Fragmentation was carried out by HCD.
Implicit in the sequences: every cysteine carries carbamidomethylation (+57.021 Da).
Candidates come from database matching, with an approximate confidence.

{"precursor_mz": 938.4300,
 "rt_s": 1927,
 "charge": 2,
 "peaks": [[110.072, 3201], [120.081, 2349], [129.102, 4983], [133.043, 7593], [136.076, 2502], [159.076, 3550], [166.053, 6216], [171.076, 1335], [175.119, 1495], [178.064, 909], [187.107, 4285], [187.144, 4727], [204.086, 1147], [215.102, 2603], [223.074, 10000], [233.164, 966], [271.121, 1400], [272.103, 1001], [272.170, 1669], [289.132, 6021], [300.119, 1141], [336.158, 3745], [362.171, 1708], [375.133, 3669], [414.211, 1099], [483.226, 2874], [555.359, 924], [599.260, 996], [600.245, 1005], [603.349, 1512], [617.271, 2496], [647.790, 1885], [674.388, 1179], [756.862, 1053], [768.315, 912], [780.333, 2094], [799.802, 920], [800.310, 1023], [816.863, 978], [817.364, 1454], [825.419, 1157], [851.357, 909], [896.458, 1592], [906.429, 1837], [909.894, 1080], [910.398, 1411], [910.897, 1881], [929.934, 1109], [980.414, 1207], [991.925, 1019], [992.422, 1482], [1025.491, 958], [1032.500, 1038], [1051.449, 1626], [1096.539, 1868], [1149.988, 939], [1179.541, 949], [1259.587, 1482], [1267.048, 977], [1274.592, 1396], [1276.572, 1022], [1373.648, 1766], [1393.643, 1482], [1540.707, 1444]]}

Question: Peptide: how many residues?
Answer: A total of 16 residues.

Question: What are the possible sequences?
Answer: DVCKNYAEAKDVFLGM[Oxidation] [90%]

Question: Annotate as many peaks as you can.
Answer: [(120.081, "F immonium"), (133.043, "C(cam) immonium"), (136.076, "Y immonium"), (159.076, "y2-CH4SO"), (166.053, "y1"), (187.107, "a2"), (215.102, "b2"), (223.074, "y2"), (289.132, "int. CK"), (336.158, "y3"), (362.171, "int. DVF"), (375.133, "b3"), (483.226, "y4"), (599.260, "b5-H2O"), (600.245, "b5-NH3"), (617.271, "b5"), (647.790, "b11(2+)"), (780.333, "b6"), (825.419, "y7"), (896.458, "y8"), (906.429, "p-CH4SO(2+)"), (980.414, "b8"), (1025.491, "y9"), (1051.449, "b9"), (1096.539, "y10"), (1179.541, "b10"), (1259.587, "y11"), (1276.572, "b11-H2O"), (1373.648, "y12"), (1393.643, "b12"), (1540.707, "b13")]

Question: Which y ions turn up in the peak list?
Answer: y1, y2, y3, y4, y7, y8, y9, y10, y11 and y12.

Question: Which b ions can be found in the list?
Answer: b2, b3, b5, b6, b8, b9, b10, b11, b12 and b13.

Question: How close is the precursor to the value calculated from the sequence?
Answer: Calculated m/z 938.4344 implies an error of -4.7 ppm.

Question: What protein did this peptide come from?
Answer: Albumin (ALB, P02768), residues 338 to 353.